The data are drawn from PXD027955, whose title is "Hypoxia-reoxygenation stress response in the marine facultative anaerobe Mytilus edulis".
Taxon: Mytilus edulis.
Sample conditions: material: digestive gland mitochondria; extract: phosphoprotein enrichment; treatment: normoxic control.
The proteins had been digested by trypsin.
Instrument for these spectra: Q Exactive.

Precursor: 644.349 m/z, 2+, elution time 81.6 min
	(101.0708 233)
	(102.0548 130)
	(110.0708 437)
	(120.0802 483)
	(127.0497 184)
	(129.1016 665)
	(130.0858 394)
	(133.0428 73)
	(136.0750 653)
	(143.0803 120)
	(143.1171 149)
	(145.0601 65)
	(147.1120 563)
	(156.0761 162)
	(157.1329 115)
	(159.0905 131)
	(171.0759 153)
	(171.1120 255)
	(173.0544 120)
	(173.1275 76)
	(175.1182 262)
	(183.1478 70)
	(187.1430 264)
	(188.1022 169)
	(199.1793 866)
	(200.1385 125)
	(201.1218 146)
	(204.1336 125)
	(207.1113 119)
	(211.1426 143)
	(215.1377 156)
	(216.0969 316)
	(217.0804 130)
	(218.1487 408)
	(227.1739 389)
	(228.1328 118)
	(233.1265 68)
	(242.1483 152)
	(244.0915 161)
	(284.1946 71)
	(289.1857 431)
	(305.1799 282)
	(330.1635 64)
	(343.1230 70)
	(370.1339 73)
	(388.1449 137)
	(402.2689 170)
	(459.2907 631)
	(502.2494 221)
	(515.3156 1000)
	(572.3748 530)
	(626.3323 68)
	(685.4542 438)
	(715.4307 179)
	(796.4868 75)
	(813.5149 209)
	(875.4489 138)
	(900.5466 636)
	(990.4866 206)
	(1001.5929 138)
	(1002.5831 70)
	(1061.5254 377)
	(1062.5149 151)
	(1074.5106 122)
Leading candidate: GDNTSQLLGLAAK (confidence 0.99)
Chemical formula: C54H94N16O20 | Monoisotopic mass: 1286.6830 Da | Cleavages seen: 11 of 12 | Protein match: peptidyl-tRNA hydrolase (MEDL_49357, A0A8S3U458) | Location: 181-193 | Species: Mytilus edulis | Observed mass: 1286.683 Da
Peak identities: 101.07: imm. Q, 129.10: y1-18, 130.09: y1-17, 145.06: a2, 147.11: y1, 173.05: b2, 200.14: y2-18, 201.12: y2-17, 218.15: y2, 242.15: int. GLA, 284.19: int. LLG, 289.19: y3, 370.13: b4-18, 388.14: b4, 402.27: y4, 459.29: y5, 572.37: y6, 685.45: y7, 796.49: y8-17, 813.51: y8, 900.55: y9, 1001.59: y10